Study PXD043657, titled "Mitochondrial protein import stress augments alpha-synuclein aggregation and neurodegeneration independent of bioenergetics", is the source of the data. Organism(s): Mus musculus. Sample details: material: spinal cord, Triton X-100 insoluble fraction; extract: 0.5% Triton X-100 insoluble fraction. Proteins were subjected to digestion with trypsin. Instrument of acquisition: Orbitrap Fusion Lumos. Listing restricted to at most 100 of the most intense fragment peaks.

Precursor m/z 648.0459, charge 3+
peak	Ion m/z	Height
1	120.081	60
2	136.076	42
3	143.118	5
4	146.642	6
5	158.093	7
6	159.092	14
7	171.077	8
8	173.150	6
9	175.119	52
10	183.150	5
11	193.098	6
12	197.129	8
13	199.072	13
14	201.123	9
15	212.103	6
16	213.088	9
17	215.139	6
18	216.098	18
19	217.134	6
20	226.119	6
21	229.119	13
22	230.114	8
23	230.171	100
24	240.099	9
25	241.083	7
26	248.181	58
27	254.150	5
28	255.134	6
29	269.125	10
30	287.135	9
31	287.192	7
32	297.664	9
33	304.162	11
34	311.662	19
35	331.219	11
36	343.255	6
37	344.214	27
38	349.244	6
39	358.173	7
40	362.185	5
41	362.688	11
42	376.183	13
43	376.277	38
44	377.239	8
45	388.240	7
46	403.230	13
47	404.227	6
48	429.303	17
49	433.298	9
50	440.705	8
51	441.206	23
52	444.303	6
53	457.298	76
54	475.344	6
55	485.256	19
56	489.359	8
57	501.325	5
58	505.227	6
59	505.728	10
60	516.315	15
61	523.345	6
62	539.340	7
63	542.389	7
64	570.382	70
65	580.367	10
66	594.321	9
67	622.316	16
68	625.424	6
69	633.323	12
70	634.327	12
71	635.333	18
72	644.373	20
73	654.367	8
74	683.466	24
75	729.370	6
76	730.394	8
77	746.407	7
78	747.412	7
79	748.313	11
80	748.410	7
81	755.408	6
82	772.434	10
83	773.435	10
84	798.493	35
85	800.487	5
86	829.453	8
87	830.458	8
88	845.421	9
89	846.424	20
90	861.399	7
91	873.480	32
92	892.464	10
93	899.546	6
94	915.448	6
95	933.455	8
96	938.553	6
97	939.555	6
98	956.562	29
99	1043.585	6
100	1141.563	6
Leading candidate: [TMT6plex]-NLILDTGITQQLVER (high, 99%)
Mods: a TMT 6/10/11-plex tag on the N-terminus
Calculated mass: 1941.1098 Da
Precursor error: +3.1 ppm
Explained intensity: 41%
Bonds covered: 14 of 14
Protein: Voltage-dependent calcium channel subunit alpha-2/delta-2 (Cacna2d2, Q6PHS9)
Organism: Mus musculus
Order not fixed by the main ion series: none
Ions assigned: y1 at 175.12; y2 at 304.16; y3 at 403.23; y4 at 516.32; y5 at 644.37; y6 at 772.43; y7 at 873.48; y9 at 1043.59; b1 at 344.21; b2 at 457.30; b3 at 570.38; b4 at 683.47; b5 at 798.49; b6 at 899.55; b7 at 956.56; y1-NH3 at 158.09; y2-NH3 at 287.14; y6-NH3 at 755.41; b7-H2O at 938.55; a2 at 429.30; a3 at 542.39; int. TQQ at 358.17; cleaved tag at 230.17; b7-H2O 13C at 939.56